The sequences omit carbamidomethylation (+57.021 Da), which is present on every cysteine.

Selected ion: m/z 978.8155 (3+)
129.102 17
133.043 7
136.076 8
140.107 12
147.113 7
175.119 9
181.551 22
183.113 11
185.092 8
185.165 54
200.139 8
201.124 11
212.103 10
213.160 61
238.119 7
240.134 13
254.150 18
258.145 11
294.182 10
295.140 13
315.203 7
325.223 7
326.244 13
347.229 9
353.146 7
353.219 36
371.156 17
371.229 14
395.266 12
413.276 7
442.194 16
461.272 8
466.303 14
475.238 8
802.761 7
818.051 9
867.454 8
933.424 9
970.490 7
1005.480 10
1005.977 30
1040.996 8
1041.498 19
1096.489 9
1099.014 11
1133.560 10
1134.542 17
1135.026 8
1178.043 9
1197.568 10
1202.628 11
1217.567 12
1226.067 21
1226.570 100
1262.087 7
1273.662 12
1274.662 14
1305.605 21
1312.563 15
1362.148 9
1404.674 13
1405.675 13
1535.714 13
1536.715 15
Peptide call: VIISAPSADAPMFVMGVN[Deamidated]HEKYDNSLK
Confidence: 0.90
Alternative assignments: none
Modifications: deamidation on N18
Elemental formula: C130H204N32O41S2
Share of listed intensity explained: 41%
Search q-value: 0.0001
Protein: Glyceraldehyde-3-phosphate dehydrogenase (GAPDH, P04406)
Measured neutral mass: 2933.425 Da
Assignments:
129.102 → y1-H2O
136.076 → imm. Y
147.113 → y1
185.165 → a2
213.160 → b2
326.244 → b3
347.229 → y3
371.156 → internal PSAD
395.266 → b4-H2O
413.276 → b4
442.194 → internal PSADA
461.272 → y4
466.303 → b5-H2O
475.238 → internal PMFV
867.454 → y7
1005.480 → y17²⁺
1040.996 → y18²⁺
1041.498 → y18²⁺+i
1133.560 → y9
1217.567 → y22-NH3²⁺
1226.067 → y22²⁺
1404.674 → y12
1405.675 → y12+i
1535.714 → y13
1536.715 → y13+i

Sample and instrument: Species in the dataset: Escherichia coli and Homo sapiens. Sample conditions: strain: A549; material: cells; treatment: 4% formaldehyde fixation; dose: 1 mM labeling reagent; time: 30 min labeling; medium: Ham's F-12K with 10% FBS. The digestion used trypsin. The spectra come from Orbitrap Eclipse, and fragmentation was by HCD.